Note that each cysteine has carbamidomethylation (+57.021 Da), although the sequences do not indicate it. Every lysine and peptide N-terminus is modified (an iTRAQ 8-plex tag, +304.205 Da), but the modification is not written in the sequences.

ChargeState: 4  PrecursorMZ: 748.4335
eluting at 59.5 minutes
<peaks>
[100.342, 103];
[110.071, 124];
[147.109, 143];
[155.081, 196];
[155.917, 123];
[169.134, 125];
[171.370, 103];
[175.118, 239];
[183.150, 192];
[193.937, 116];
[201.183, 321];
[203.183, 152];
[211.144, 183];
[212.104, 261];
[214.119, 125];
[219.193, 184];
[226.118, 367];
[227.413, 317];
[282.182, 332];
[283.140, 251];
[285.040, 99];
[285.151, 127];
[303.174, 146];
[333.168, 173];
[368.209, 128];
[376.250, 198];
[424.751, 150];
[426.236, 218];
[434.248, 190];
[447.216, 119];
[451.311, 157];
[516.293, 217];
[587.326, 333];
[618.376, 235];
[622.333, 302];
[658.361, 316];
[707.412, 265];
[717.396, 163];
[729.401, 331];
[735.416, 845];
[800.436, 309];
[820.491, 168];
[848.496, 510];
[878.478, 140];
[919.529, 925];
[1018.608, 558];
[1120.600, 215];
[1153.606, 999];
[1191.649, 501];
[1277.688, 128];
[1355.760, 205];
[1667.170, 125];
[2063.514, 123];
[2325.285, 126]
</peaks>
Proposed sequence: ETSLLAVPGALSPLAIPNAAAAAAAAAAGR (prob. 90%)
Matched intensity: 62%
Bond coverage: 14 of 29
From protein: Polypyrimidine tract-binding protein 2 (PTBP2, A0A452G0D7)
Location: 297-326
Protein's organism: Capra hircus
Measured neutral mass: 2989.705 Da
Assigned peaks: 1153.606 y14; 919.529 b6; 735.416 b4; 1018.608 b7; 848.496 b5; 226.118 int PGA; 587.326 y7; 282.182 int PLA; 729.401 y9; 658.361 y8; 800.436 y10; 622.333 b3; 212.104 int PN; 283.140 int PNA; 175.118 y1; 426.236 int PGALS; 516.293 y6; 155.081 int PG; 183.150 int PL-28; 434.248 b1; 211.144 int PL; 717.396 b4-18; 303.174 y3; 214.119 int AAA

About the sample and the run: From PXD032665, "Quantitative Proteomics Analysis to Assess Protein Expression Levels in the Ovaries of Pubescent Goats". Source organism: Capra hircus. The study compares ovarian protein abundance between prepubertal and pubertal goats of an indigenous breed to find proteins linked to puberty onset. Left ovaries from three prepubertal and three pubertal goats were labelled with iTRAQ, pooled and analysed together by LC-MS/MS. Experimental condition: strain: Anhui white goat; material: ovary; itraq mix: prepubertal and pubertal ovaries. For digestion, trypsin was used. The instrument in this experiment was Q Exactive HF.